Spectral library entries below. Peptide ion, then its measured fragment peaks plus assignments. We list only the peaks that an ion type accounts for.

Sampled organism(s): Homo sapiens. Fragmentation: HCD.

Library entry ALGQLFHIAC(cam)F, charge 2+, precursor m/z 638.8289
185.128 78 b2
186.088 18 internal-GQ
223.156 4 internal-HI-CO
232.075 15 internal-AC(cam)
242.149 13 b3
251.151 23 internal-HI
285.135 25 internal-FH
299.172 24 internal-LGQ
308.105 22 y2-H2O
322.187 14 internal-HIA
326.117 80 y2
370.209 17 b4
389.217 3 internal-QLF
397.155 5 y3
398.219 69 internal-LFH
455.298 4 a5
466.263 4 b5-NH3
469.255 16 internal-FHIA
483.296 12 b5
511.301 21 internal-LFHI
647.295 44 y5
739.425 16 a7
750.395 13 b7-NH3
767.421 93 b7
794.361 42 y6
852.511 6 a8
880.504 35 b8
907.451 34 y7
951.536 48 b9
1035.509 6 y8
1092.528 100 y9
1111.573 8 b10
Confidence: near certain

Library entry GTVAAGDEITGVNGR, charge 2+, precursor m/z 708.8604
159.077 3 b2
171.114 4 internal-VA
173.130 12 internal-TV-CO
175.120 5 y1
201.124 3 internal-TV
217.083 13 internal-DE-CO
232.142 3 y2
240.135 44 b3-H2O
245.079 2 internal-DE
258.146 16 b3
311.174 6 b4-H2O
329.184 11 b4
346.185 13 y3
382.210 16 b5-H2O
502.274 27 y5
603.321 44 y6
716.404 20 y7
845.449 26 y8
960.482 20 y9
1017.498 100 y10
1088.530 76 y11
1159.572 30 y12
Confidence: near certain

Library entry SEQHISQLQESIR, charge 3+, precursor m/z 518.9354
175.119 11 y1
189.087 13 a2
216.098 3 internal-SQ
217.082 14 b2
242.150 6 internal-QL
258.109 3 internal-EQ
288.203 4 y2
307.667 11 y5-H2O++
316.672 9 y5++
332.656 3 b6-H2O++
341.665 5 b6++
364.702 3 y6-NH3++
373.214 10 y6++
375.236 32 y3
396.686 20 b7-H2O++
397.182 9 b7-NH3++
405.691 21 b7++
428.240 2 y7-H2O++
453.228 6 b8-H2O++
453.723 8 b8-NH3++
462.233 21 b8++
482.200 9 b4
486.269 6 y4-H2O
504.279 100 y4
512.933 3 p-H2O+++
513.260 15 p-NH3+++
517.259 3 b9-H2O++
526.263 10 b9++
567.291 2 a5
577.275 2 b5-H2O
590.782 3 b10++
595.285 17 b5
614.327 6 y5-H2O
615.312 22 y5-NH3
632.337 94 y5
660.853 7 y11-H2O++
661.350 13 y11-NH3++
664.305 5 b6-H2O
669.861 5 y11++
682.316 10 b6
728.392 3 y6-NH3
745.422 24 y6
782.377 2 a7
792.366 20 b7-H2O
810.375 56 b7
873.482 2 y7
895.469 2 a8
923.460 22 b8
943.478 2 y8-NH3
960.514 2 y8
1051.514 2 b9
Confidence: near certain